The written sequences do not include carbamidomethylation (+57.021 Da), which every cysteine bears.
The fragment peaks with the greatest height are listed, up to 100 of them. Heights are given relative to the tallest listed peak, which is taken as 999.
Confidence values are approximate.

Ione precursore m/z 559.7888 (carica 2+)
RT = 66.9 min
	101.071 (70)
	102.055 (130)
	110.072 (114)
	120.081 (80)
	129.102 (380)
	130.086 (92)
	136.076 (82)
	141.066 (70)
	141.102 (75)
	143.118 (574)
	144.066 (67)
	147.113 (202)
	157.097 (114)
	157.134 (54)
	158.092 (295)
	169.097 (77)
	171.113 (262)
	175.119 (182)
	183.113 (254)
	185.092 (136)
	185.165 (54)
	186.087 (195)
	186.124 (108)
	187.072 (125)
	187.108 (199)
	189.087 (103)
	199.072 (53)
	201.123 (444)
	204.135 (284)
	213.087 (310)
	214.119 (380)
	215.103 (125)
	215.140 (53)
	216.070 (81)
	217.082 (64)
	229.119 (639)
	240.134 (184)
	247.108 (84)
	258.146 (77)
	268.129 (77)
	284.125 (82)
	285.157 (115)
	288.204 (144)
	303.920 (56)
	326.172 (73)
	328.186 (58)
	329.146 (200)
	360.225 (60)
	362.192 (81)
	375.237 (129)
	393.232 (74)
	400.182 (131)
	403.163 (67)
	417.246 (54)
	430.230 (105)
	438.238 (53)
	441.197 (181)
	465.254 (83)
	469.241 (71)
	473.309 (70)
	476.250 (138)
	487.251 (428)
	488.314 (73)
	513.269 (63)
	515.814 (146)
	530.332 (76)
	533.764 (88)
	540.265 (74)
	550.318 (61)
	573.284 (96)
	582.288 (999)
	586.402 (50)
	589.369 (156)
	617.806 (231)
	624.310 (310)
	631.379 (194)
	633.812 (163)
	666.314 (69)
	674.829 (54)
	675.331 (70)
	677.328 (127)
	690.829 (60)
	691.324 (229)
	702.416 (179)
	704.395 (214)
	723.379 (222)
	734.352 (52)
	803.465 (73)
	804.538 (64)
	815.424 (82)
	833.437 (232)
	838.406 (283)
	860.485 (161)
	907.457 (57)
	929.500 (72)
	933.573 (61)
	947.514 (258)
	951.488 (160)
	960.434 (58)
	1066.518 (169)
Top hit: EGVEDTLSLR
Estimated confidence: strong
Molecular formula: C46H79N13O19; Calculated mass: 1117.5615 Da; Bonds covered: 7 of 9; Precursor neutral mass: 1117.563 Da
Peak assignments:
  158.092 y1-NH3
  833.437 y7
  704.395 y6
  175.119 y1
  589.369 y5
  288.204 y2
  102.055 a1
  375.237 y3
  187.072 b2
  815.424 y7-H2O
  258.146 a3
  268.129 b3-H2O
Apparently also in the isolation window: GLSGTATLELR (2+, m/z 559.31): b2 171.113, y3 417.246, b6 487.251, y4 530.332, y5 631.379, y6 702.416, y7 803.465, y8 860.485, y9 947.514

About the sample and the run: The material is from Mus musculus. Sample conditions: genotype: wild type; health: healthy. Cleavage enzyme: trypsin. MS/MS on Q Exactive HF-X, fragmentation by HCD.